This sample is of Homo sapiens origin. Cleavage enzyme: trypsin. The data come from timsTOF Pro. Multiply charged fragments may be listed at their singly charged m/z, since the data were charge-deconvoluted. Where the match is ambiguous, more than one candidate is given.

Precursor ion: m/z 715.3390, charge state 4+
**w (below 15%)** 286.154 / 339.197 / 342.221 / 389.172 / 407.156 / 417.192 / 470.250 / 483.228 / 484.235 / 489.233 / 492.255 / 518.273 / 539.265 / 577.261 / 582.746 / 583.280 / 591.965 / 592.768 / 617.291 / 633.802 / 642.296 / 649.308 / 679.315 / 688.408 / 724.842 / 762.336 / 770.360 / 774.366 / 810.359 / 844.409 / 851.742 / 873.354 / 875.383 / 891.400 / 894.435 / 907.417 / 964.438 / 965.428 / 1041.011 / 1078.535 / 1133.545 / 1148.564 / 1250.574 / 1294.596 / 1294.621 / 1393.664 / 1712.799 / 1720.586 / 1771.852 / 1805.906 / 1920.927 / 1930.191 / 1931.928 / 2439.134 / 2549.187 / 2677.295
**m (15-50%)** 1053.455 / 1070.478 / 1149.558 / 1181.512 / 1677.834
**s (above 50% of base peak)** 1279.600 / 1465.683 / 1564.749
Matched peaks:
- y3, 470.250
- y5, 642.296
- y6, 770.360
- y7, 907.417
- y8, 964.438
- y9++, 539.265
- y10, 1148.564
- y11, 1279.600
- y12, 1465.683
- y12+++, 489.233
- y13, 1564.749
- y14, 1677.834
- y15, 1805.906
- y16, 1920.927
- y20, 2439.134
- b8, 1053.455
- b9, 1181.512
- b10, 1294.596
- b11, 1393.664
- y13-NH3++, 774.366
- y15-H2O++, 894.435
- y21-H2O, 2549.187
- b9-NH3++, 582.746
- int(VW), 286.154
- int(YDQ), 407.156
Top hit: YQKPEEYDQLVWMAIGHQGDHWK (high, 99%)
Mods: none
Chemical formula: C131H184N34O37S
Calculated monoisotopic mass: 2857.3282 Da
Mass error: -0.5 ppm
Bonds covered: 14 of 22
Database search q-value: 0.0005
From protein: Neuropilin-1 (NRP1, O14786)
Location: 742-764
Protein's organism: Homo sapiens
Residues whose order the peaks leave open: Y1-K3, P4-Y7, G19-D20, H21-K23